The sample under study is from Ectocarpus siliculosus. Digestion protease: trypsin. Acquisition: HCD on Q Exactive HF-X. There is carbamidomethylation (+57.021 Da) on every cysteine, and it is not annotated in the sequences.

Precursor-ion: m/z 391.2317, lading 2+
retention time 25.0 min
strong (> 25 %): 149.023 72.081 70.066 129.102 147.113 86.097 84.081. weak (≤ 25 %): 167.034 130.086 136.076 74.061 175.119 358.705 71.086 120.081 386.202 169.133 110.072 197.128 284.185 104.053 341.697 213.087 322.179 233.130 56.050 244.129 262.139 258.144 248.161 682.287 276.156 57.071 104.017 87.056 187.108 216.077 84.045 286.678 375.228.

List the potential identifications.
VDHLGIK - almost certain, 98%

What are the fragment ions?
72.081 -> V immonium, 84.081 -> K-NH3 immonium, 86.097 -> L/I immonium, 110.072 -> H immonium, 129.102 -> y1-H2O, 130.086 -> y1-NH3, 147.113 -> y1, 187.108 -> a2, 233.130 -> b4^2, 284.185 -> y5^2, 341.697 -> y6^2

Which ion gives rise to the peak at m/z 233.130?
That peak, m/z 233.130, is b4^2: the first 4 residues (VDHL), charge 2+.

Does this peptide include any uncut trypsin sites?
None present.

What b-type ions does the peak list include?
b4.

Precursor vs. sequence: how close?
With a calculated m/z of 391.2320, the error comes to -0.7 ppm.